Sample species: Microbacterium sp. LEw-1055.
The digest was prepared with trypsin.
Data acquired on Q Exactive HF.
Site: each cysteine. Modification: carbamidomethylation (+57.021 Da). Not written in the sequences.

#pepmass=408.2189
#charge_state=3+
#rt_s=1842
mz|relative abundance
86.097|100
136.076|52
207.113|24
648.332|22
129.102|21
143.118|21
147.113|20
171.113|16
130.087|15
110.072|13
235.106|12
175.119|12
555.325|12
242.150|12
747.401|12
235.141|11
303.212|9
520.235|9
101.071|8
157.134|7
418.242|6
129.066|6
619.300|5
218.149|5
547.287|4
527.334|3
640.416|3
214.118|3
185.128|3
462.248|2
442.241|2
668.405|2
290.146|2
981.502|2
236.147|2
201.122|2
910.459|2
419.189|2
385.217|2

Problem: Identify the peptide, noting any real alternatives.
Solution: AGLAYVTEDRK (confident, 99%)

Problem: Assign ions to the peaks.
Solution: immonium L/I (86.097), a2 (101.071), b2 (129.066), y1-H2O (129.102), y1-NH3 (130.087), immonium Y (136.076), internal GL-CO (143.118), y1 (147.113), internal LA-CO (157.134), internal GL (171.113), internal LA (185.128), internal VT (201.122), internal AY-CO (207.113), internal AY (235.106), b3 (242.150), y2 (303.212), y3 (418.242), y4 (547.287), y5 (648.332), y6 (747.401), y7 (910.459), y8 (981.502)

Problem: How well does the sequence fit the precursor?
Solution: The m/z should be 408.2191 in theory, so the error is -0.4 ppm.

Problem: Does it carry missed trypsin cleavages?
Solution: Yes; the enzyme missed 1, after R10.

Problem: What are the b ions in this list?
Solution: b2 and b3.

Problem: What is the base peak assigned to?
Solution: The peak at m/z 86.097 comes from immonium L/I, that is, the immonium ion of leucine or isoleucine.